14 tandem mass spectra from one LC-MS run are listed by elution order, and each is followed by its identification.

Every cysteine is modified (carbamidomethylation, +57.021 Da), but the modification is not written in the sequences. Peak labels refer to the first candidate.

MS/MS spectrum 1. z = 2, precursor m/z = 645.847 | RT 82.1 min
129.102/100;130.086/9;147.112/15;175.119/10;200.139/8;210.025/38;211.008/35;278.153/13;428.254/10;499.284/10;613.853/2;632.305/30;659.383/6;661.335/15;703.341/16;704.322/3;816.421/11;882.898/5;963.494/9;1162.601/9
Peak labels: y1+ = 147.11 | y2+ = 278.15 | y5+ = 632.31 | y6+ = 703.34 | y7+ = 816.42 | y8+ = 963.49 | y10+ = 1162.60 | b2+ = 200.14 | b6+ = 659.38 | y1-H2O+ = 129.10 | y1-NH3+ = 130.09
Matches:
1. KAQFLAPQEMK, 0.99
Elemental formula: C58H95N15O16S; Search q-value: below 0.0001; Observed mass: 1289.679 Da

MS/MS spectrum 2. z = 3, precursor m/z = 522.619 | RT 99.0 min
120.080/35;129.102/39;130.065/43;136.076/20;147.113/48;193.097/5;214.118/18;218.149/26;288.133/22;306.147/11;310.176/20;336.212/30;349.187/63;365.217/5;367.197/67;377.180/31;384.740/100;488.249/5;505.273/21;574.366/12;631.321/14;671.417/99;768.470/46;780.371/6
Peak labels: y1+ = 147.11 | y5+ = 574.37 | y6+ = 671.42 | y6++ = 336.21 | y7+ = 768.47 | y7++ = 384.74 | y1-H2O+ = 129.10 | b7-H2O+ = 780.37 | int. TW = 288.13 | int. TPPA = 367.20
Matches:
1. TPNPTWTPPASIRK, 0.90
Elemental formula: C71H112N20O20; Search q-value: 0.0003; Observed mass: 1564.835 Da

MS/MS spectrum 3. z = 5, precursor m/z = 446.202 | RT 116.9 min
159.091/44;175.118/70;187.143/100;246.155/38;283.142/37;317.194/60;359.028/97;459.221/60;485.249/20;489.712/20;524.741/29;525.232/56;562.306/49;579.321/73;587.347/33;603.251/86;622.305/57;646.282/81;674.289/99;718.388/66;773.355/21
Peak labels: y1+ = 175.12 | y3+ = 485.25 | y4+ = 622.31 | y7++ = 459.22 | y8++ = 524.74 | y11++ = 646.28 | b5+ = 603.25 | b6+ = 674.29 | b7+ = 773.36
Matches:
1. MRAEDAVYGGEMSAHHYFR, 0.99
Elemental formula: C96H139N29O29S2; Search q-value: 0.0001; Observed mass: 2225.974 Da

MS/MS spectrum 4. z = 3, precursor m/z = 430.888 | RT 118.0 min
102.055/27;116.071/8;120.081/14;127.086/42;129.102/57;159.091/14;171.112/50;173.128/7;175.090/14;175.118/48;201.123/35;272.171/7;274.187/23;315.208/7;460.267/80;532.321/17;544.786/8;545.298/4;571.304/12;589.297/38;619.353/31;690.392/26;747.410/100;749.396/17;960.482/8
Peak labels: y1+ = 175.12 | y2+ = 274.19 | y3+ = 460.27 | y7+ = 960.48 | y8++ = 544.79 | y4-H2O+ = 571.30 | a2+ = 175.09 | immonium E = 102.06 | immonium W = 159.09
Matches:
1. AMKEELEWVR, 0.99
Elemental formula: C57H91N15O17S; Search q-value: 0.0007; Observed mass: 1289.642 Da

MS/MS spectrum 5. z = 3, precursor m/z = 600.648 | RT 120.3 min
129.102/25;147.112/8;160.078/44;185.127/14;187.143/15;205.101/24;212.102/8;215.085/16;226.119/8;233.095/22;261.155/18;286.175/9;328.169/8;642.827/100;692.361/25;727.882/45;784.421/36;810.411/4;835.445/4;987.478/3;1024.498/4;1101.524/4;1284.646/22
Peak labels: y1+ = 147.11 | y2+ = 261.16 | y11+ = 1284.65 | y11++ = 642.83 | y12++ = 692.36 | y13++ = 727.88 | y14++ = 784.42 | b2+ = 233.10 | y1-H2O+ = 129.10 | b2-H2O+ = 215.09 | b3-H2O+ = 328.17 | a2+ = 205.10 | int. IA = 185.13 | int. TIA = 286.18
Matches:
1. MTIAVPAERVENEVNK, 0.90
Elemental formula: C76H130N22O26S; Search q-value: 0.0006; Observed mass: 1798.922 Da

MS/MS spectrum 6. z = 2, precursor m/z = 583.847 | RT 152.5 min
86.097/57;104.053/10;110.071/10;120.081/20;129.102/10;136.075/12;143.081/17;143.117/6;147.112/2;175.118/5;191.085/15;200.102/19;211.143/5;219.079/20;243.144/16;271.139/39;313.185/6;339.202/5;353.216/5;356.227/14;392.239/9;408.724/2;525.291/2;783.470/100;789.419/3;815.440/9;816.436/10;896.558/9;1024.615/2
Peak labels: y1+ = 175.12 | y7+ = 783.47 | y7++ = 392.24 | y8+ = 896.56 | y10+ = 1024.62 | b2+ = 143.08 | b3+ = 200.10 | b4+ = 271.14 | a4+ = 243.14 | int. LP = 211.14 | int. AGAL = 313.19 | int. GALP = 339.20 | immonium L/I = 86.10
Matches:
1. AAGALPLVLGER, 0.90
Elemental formula: C52H91N15O15; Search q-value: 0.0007; Observed mass: 1165.679 Da

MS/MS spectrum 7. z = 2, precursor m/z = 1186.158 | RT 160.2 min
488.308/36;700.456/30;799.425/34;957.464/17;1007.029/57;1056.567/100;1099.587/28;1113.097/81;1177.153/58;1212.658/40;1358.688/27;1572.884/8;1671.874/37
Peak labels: y4+ = 488.31 | y6+ = 700.46 | y15+ = 1572.88 | b7+ = 799.43 | b11+ = 1099.59 | b12+ = 1212.66 | b16+ = 1671.87 | b19++ = 1007.03 | b20++ = 1056.57 | b21++ = 1113.10 | parent-H2O++ = 1177.15
Matches:
1. IGRTEIEGSGVLSKEDIVEVLK, 0.90
Elemental formula: C103H179N27O36; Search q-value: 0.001; Observed mass: 2370.301 Da

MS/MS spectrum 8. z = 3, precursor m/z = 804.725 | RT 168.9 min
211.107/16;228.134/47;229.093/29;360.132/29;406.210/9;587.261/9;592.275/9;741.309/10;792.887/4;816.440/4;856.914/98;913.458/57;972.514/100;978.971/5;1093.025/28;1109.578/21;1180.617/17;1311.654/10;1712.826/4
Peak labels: y3+ = 406.21 | y5+ = 592.28 | y9+ = 972.51 | y10+ = 1109.58 | y11+ = 1180.62 | y12+ = 1311.65 | y14++ = 792.89 | y16+ = 1712.83 | y16++ = 856.91 | y17++ = 913.46 | y18++ = 978.97 | y20++ = 1093.03 | b2+ = 228.13 | b5+ = 587.26 | b2-NH3+ = 211.11 | int. NN = 229.09 | int. NNM = 360.13
Matches:
1. VQNNMIGACLMAHPALVADCVK, 0.99
Elemental formula: C101H170N30O30S4; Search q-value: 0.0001; Observed mass: 2411.153 Da

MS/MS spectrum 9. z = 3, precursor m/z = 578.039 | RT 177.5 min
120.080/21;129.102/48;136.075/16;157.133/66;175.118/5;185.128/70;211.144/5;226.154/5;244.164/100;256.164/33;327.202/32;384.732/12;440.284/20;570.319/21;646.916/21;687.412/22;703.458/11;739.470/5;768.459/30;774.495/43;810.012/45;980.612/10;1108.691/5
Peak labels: y2+ = 244.16 | y13++ = 703.46 | y15++ = 774.50 | y16++ = 810.01 | b2+ = 185.13 | b3+ = 256.16 | b4+ = 327.20 | b5+ = 440.28 | b10+ = 980.61 | b13++ = 646.92 | y1-H2O+ = 129.10 | y2-H2O+ = 226.15 | a2+ = 157.13 | int. LP = 211.14
Matches:
1. IAAAIALKDLAKLPVPK, 0.99
Elemental formula: C82H146N20O20; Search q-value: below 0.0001; Observed mass: 1731.095 Da

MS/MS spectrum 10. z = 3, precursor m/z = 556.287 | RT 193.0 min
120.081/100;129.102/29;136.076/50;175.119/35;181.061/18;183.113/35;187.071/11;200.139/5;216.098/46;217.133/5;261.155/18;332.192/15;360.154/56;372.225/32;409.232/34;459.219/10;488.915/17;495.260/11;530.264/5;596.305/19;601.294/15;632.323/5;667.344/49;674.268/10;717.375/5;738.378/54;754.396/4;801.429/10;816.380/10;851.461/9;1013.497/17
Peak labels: y2+ = 261.16 | y3+ = 332.19 | y4+ = 495.26 | y5+ = 596.31 | y6+ = 667.34 | y7+ = 738.38 | y8+ = 851.46 | b2+ = 216.10 | b8+ = 816.38 | y1-H2O+ = 129.10 | y14-H2O++ = 717.38 | int. PFD = 360.15 | int. PFDVA = 530.26 | int. PFDVAA = 601.29 | immonium F = 120.08 | immonium Y = 136.08
Matches:
1. SQPFDVAALAATYANK, 0.99
Elemental formula: C75H115N19O24; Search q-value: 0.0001; Observed mass: 1665.839 Da

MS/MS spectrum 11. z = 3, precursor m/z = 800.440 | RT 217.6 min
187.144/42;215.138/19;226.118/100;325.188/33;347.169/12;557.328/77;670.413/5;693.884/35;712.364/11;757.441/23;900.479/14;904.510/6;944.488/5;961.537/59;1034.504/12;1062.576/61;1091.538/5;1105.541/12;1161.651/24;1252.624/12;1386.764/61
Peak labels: y5+ = 557.33 | y6+ = 670.41 | y7+ = 757.44 | y8+ = 904.51 | y9+ = 961.54 | y10+ = 1062.58 | y11+ = 1161.65 | y13+ = 1386.76 | y13++ = 693.88 | b2+ = 215.14 | b10+ = 900.48 | a2+ = 187.14 | int. PQ = 226.12 | int. PQV = 325.19
Matches:
1. TLSATGAVQALPQVTGFSLPEIAK, 0.90
Elemental formula: C108H179N27O34; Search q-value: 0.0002; Observed mass: 2398.298 Da

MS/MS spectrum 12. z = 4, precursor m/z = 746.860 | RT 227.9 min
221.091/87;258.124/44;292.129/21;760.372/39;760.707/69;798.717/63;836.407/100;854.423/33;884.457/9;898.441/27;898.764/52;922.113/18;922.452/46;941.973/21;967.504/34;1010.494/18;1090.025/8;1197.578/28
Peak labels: y15++ = 884.46 | y16++ = 941.97 | y17++ = 1010.49 | y20+++ = 760.37 | y21+++ = 798.72 | y22+++ = 836.41 | y23+++ = 898.44 | y24+++ = 922.11 | b2+ = 221.09 | b3+ = 292.13 | b22++ = 1197.58 | int. AW = 258.12 | y20+++ M+1 = 760.71 | y24+++ M+1 = 922.45
Matches:
1. GYAWLDTGTHDSLLEASQYIATMERR, 0.90
Elemental formula: C130H198N36O43S; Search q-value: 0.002; Observed mass: 2983.411 Da

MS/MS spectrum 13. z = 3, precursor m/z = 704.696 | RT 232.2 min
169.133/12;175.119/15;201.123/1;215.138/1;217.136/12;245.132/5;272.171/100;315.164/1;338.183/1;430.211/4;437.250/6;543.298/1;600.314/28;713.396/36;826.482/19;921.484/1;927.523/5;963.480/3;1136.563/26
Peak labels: y1+ = 175.12 | y2+ = 338.18 | y3+ = 437.25 | y5+ = 713.40 | y6+ = 826.48 | y7+ = 927.52 | b2+ = 245.13 | b4+ = 430.21 | b5+ = 543.30 | b6+ = 600.31 | a2+ = 217.14 | int. TL = 215.14
Matches:
1. LMGQIGEDLNNTLLYVYR, 0.99
Elemental formula: C94H150N24O29S; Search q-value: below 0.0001; Observed mass: 2111.066 Da

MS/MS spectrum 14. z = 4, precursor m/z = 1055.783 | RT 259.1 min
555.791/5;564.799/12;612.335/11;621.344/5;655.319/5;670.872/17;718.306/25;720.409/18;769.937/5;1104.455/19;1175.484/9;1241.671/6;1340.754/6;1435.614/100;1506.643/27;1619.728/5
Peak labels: y5+ = 655.32 | y9+ = 1104.46 | y10+ = 1175.48 | y12+ = 1435.61 | y12++ = 718.31 | y13+ = 1506.64 | y14+ = 1619.73 | b11++ = 564.80 | b12+ = 1241.67 | b12++ = 621.34 | b13+ = 1340.75 | b13++ = 670.87 | b14++ = 720.41 | b15++ = 769.94 | b11-H2O++ = 555.79 | b12-H2O++ = 612.34
Matches:
1. KLEETGALANTIVVVASASESAALQFLAPYAGCTMGEFFR, 0.90
Elemental formula: C188H295N47O59S2; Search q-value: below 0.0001; Observed mass: 4219.103 Da

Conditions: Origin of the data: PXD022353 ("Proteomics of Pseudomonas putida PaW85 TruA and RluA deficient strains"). Species of origin: Pseudomonas putida KT2440. Recorded for this sample: strain: PaW85 (KT2440 isogenic); material: whole cells; genotype: rluA deletion; medium: M9 glucose + casamino acids; time: mid-log phase. Proteolytic enzyme: trypsin. Spectra from LTQ Orbitrap XL.